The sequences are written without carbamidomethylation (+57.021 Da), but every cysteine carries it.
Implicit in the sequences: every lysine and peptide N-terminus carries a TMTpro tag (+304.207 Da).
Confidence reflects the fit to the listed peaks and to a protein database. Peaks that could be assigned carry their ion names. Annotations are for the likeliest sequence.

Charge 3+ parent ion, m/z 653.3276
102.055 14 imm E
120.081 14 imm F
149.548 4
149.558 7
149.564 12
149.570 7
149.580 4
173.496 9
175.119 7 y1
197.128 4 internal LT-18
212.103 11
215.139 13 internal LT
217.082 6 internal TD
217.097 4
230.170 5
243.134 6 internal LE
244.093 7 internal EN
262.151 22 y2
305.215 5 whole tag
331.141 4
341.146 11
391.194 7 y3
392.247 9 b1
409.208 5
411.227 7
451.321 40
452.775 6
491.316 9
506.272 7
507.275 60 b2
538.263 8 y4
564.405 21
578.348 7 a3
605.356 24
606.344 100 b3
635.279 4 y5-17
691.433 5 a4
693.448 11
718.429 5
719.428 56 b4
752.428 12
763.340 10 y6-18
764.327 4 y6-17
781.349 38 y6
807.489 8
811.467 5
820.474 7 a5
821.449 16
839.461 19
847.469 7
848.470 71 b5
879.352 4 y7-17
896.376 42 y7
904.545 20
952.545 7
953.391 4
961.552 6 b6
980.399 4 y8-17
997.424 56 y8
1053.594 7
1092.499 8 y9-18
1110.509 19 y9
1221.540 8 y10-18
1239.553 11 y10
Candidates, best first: {"SDVLELTDENFESR": "99%"}
PTMs: only the fixed ones | Mass error: +0.4 ppm | Share of listed intensity explained: 67% | Bonds covered: 12 of 13 | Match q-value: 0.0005 | Taxon: Mus musculus | Measured neutral mass: 1956.961 Da | Peptide ends: one end was not made by the enzyme

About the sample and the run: Material from Mus musculus was analysed. The digestion used trypsin. Instrument and fragmentation method: Orbitrap Fusion, HCD.